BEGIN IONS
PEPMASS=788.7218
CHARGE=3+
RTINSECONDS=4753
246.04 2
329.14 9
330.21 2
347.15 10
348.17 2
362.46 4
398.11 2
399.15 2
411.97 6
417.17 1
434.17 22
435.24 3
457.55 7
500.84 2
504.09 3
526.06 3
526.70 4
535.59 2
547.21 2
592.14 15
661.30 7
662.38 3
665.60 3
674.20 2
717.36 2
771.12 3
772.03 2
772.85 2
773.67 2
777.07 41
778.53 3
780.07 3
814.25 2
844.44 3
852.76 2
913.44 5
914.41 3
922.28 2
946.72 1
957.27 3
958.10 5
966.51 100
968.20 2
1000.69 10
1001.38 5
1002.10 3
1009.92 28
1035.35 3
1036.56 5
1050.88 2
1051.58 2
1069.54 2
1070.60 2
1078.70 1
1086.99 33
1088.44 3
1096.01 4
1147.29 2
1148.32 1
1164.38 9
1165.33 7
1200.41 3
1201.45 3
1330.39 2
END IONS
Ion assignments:
  246.04 y2 +AR
  347.15 y3 +T
  434.17 y4 +S
  547.21 y5 +I
  661.30 y6 +N
  1035.35 y9 +NME
  1164.38 y10 +E
  329.14 b1 +(+229.16)-V
  814.25 b5
  913.44 b6 +V
  1000.69 b16-H2O(2+)
  1086.99 b18-H2O(2+)
  592.14 b9-H2O(2+) or b9-NH3(2+)
  435.24 y4 13C
  662.38 y6 13C
  914.41 b6 13C
  1165.33 y10 13C
Peptide candidates:
1. (+229.16)-VPNNC(+57.02)VSSIENMENISTAR (confidence 99%)
Theoretical neutral mass: 2363.1412 Da; Precursor mass error: +1.0 ppm; Bond coverage: 10 of 18; Observed mass: 2363.144 Da

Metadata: The study's record names Homo sapiens and Mus musculus. Sample conditions: material: hippocampus; tmt channels: Ubqln2 knockout and wild type littermates mixed; method: TMT10-plex SPS-MS3, Orbitrap Fusion; fraction: 1. The enzyme used for digestion was trypsin. Fragmentation was done with CID. Fragment m/z values are accurate only to about 0.5.